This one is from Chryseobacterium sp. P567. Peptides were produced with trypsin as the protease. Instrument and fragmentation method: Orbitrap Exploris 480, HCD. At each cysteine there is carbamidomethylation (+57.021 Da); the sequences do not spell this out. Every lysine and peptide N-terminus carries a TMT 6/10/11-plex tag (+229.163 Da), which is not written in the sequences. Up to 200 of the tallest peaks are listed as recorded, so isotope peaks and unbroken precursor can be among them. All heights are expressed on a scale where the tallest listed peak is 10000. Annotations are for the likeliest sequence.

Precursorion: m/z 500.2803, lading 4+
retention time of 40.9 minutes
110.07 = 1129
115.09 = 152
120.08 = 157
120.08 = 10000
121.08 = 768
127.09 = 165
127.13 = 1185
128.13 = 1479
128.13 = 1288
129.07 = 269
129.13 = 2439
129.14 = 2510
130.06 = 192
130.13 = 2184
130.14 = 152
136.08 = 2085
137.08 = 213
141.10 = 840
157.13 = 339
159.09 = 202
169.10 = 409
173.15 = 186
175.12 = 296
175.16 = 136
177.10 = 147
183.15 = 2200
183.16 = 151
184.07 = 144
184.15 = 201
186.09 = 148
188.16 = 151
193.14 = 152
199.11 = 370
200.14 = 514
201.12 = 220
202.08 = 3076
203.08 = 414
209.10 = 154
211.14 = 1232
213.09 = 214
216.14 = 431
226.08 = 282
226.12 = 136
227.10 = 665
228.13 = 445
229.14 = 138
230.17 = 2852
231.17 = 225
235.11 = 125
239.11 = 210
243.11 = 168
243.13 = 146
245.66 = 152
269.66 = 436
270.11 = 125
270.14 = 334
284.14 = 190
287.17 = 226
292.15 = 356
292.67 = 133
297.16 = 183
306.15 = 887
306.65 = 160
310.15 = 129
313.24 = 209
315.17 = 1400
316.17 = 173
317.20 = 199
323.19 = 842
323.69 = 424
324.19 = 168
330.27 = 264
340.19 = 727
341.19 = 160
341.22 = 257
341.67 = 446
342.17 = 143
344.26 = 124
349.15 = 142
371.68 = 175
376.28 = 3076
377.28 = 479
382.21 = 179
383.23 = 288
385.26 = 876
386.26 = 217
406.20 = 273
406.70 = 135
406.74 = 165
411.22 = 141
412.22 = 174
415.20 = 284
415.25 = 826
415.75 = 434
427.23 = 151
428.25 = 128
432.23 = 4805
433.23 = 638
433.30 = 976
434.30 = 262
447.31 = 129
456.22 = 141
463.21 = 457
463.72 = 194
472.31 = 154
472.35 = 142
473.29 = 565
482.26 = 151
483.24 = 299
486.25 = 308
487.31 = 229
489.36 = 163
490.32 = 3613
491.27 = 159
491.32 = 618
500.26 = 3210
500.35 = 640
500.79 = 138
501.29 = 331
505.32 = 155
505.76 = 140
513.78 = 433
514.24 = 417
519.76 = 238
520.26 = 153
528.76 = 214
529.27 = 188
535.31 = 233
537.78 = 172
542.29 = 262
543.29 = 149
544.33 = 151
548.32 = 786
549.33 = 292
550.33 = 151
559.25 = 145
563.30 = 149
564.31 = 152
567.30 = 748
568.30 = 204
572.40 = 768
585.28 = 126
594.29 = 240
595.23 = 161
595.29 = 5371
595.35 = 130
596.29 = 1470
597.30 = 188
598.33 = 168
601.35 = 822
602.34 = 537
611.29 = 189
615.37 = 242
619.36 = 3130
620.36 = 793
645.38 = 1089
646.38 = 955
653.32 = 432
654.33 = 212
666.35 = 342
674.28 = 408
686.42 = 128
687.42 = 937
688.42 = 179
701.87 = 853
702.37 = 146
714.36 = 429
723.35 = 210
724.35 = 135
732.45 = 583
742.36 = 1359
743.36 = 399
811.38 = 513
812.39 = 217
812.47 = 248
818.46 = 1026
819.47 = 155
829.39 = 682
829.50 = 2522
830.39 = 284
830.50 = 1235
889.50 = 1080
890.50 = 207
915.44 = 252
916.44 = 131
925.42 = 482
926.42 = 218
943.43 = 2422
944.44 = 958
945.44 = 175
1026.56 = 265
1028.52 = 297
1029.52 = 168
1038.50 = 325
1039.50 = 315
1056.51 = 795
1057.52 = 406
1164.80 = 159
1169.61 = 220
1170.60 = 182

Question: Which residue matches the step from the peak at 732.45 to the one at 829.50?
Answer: The residue mass of proline (P) is 97.05, which matches the gap of 97.05.

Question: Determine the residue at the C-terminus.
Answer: Lysine (K).

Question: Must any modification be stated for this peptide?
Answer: Yes; deamidation on N2.

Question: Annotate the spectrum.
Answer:
y1 376.28
y2 490.32
y2^2 245.66
y3 619.36
y4 732.45
y5 829.50
y5^2 415.25
b1 317.20
b2 432.23
b3 595.29
b4 742.36
b5 829.39
b6 943.43
b7 1056.51
b8 1169.61
y2-18 472.31
y2-17 473.29
y3-18 601.35
y3-17 602.34
y5-17 812.47
y5-17^2 406.74
b2-17 415.20
b5-18 811.38
b6-18 925.42
b7-18 1038.50
a3 567.30
a4 714.36
a6 915.44
a7 1028.52
internal-IP-28 183.15
internal-NL-28 200.14
internal-IP 211.14
internal-NL 228.13
internal-FS 235.11
internal-IE 243.13
internal-SNL-18 297.16
internal-SNL 315.17
internal-PIE 340.19
internal-NLI 341.22
internal-FSN 349.15
internal-SNLI 428.25
imm(F) 120.08
imm(Y) 136.08
whole tag 230.17
tag reporter 127.13
tag reporter 128.13
tag reporter 128.13
tag reporter 129.13
tag reporter 129.14
tag reporter 130.13
tag reporter 130.14
imm(F)+i 121.08
imm(Y)+i 137.08
internal-IP-28+i 184.15
internal-NL+i 229.14
whole tag+i 231.17
internal-SNL+i 316.17
internal-PIE+i 341.19
y1+i 377.28
y5^2+i 415.75
b2+i 433.23
y2+i 491.32
a3+i 568.30
b3+i 596.29
b3+2i 597.30
y3+i 620.36
b4+i 743.36
b5-18+i 812.39
b5+i 830.39
y5+i 830.50
a6+i 916.44
b6-18+i 926.42
b6+i 944.44
b6+2i 945.44
a7+i 1029.52
b7-18+i 1039.50
b7+i 1057.52
b8+i 1170.60

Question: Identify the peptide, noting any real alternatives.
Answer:
#1 SN[+0.9840]YFSNLIPIENK, 99%

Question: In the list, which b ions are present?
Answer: b1, b2, b3, b4, b5, b6, b7 and b8.

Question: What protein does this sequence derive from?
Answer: Glycosyltransferase (EU348_16725, A0A411DQR9, Chryseobacterium indologenes), residues 257 to 269.

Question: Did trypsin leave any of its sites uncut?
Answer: No.